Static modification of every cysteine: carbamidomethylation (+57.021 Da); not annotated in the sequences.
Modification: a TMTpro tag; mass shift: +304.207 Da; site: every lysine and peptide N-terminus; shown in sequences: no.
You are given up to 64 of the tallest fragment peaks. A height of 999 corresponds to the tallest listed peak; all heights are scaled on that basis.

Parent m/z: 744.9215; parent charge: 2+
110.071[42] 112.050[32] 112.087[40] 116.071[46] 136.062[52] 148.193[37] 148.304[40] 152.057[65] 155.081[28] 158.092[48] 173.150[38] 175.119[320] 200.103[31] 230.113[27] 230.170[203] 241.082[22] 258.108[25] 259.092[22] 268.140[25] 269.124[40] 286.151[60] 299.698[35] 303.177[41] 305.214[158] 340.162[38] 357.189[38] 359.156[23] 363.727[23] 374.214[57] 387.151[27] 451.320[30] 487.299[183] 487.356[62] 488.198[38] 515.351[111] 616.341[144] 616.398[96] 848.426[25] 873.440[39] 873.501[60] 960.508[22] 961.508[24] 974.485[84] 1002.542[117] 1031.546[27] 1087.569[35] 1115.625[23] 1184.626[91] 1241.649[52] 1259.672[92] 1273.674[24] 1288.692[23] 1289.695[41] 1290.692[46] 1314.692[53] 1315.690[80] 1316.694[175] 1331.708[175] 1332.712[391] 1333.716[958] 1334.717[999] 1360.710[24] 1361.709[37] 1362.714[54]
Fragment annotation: immonium R-NH3 = 112.087; y1-NH3 = 158.092; y1 = 175.119; y2-NH3 = 286.151; y2 = 303.177; whole tag = 305.214; y3-NH3 = 357.189; int(TQE) = 359.156; y3 = 374.214; int(QEE) = 387.151; y4 = 487.299; a2 = 487.356; int(TQEE) = 488.198; b2 = 515.351; y5 = 616.341; b3 = 616.398; y7 = 873.440; b5 = 873.501; y8 = 974.485; b6 = 1002.542; y9 = 1087.569; b7 = 1115.625
Plausible peptides:
  PLTQEEIAQR (confidence 99%)
Intensity explained: 29%
Bonds covered: 8 of 9
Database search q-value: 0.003

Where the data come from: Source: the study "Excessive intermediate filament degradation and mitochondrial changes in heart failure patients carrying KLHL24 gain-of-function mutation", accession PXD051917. Organism(s): Homo sapiens. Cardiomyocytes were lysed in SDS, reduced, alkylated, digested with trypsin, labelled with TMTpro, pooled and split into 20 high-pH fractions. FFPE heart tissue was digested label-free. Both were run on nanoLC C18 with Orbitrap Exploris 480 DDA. Peptides were produced with trypsin as the protease. How were the spectra acquired? On Orbitrap Exploris 480, using HCD.